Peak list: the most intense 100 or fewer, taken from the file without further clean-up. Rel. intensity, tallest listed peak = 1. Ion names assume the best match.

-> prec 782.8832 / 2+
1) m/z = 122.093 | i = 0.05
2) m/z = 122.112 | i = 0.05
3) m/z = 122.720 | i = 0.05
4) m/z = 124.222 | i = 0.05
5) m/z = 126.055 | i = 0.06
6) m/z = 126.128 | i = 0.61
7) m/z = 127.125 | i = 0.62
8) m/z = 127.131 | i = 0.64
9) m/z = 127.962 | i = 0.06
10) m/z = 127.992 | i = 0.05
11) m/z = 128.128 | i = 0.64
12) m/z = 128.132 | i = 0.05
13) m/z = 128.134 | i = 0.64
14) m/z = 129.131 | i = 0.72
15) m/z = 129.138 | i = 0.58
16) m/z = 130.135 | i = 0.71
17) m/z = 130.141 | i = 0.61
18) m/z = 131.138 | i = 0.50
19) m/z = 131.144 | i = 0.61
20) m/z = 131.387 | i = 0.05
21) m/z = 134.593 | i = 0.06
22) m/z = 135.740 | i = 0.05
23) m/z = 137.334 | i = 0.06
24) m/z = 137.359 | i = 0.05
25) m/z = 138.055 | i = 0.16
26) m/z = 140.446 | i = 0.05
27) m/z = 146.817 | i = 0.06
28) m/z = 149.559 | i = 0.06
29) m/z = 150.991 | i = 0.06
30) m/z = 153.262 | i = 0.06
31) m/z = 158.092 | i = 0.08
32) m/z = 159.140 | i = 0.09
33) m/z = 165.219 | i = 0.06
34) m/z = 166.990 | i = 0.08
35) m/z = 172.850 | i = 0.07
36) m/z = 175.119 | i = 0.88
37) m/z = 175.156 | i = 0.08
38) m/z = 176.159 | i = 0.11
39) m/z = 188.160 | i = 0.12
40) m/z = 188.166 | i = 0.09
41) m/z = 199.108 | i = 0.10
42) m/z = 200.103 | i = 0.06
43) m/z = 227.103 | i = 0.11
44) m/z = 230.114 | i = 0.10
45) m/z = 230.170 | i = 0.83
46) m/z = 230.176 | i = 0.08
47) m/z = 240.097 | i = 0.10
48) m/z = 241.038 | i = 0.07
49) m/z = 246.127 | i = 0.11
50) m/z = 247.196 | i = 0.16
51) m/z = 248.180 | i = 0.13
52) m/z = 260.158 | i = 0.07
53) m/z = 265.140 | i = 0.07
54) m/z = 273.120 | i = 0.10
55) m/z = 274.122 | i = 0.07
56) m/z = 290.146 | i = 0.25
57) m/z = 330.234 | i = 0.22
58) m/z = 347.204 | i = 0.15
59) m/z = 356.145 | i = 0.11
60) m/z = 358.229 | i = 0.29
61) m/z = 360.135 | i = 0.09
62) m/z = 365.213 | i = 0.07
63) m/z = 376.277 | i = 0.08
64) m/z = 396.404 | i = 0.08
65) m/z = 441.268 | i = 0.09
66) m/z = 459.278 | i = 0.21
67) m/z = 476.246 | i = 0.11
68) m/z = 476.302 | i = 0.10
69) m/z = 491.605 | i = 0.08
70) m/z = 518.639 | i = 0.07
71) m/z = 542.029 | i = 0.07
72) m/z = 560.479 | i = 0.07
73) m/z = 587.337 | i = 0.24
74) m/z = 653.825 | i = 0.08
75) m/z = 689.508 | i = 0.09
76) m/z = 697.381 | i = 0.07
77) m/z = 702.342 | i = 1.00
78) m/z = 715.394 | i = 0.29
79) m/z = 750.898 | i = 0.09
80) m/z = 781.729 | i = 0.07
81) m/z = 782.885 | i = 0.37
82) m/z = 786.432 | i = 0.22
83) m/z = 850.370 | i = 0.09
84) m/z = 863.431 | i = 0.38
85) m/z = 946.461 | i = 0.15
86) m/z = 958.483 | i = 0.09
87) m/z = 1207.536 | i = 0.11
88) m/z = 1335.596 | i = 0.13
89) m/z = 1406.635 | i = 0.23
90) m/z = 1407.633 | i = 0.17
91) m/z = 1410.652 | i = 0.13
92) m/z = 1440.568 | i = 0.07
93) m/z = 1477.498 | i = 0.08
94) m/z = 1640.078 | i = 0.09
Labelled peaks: 175.12 -> y1 +R; 290.15 -> y2 +D; 850.37 -> y7; 1207.54 -> y10 +TQQ; 358.23 -> b1 +[TMT6plex]-Q; 459.28 -> b2 +T; 587.34 -> b3 +Q; 715.39 -> b4 +Q; 786.43 -> b5 +A; 946.46 -> b6 +C[Carbamidomethyl]; 158.09 -> y1-17; 273.12 -> y2-17; 441.27 -> b2-18; 697.38 -> b4-18; 330.23 -> a1; 782.89 -> parent^2+; 360.14 -> internal QAC[Carbamidomethyl]; 230.17 -> tag ion; 126.13 -> tag reporter; 127.13 -> tag reporter; 127.13 -> tag reporter; 128.13 -> tag reporter; 128.13 -> tag reporter; 128.13 -> tag reporter; 129.13 -> tag reporter; 129.14 -> tag reporter; 130.14 -> tag reporter; 130.14 -> tag reporter; 131.14 -> tag reporter; 131.14 -> tag reporter
Best match: [TMT6plex]-QTQQAC[Carbamidomethyl]LSEDR, probability 0.99
Modified residues: a TMT 6/10/11-plex tag on the N-terminus and carbamidomethylation on C6 | Calculated mass: 1563.7514 Da | Explained intensity: 63% | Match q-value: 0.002 | Measured neutral mass: 1563.752 Da | Residues the ladder does not order: L7-E9

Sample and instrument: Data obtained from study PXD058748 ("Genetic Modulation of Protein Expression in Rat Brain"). The sample was taken from Rattus norvegicus. Proteolytic enzyme: trypsin. The measurements used Orbitrap Fusion as the mass spectrometer and HCD for fragmentation.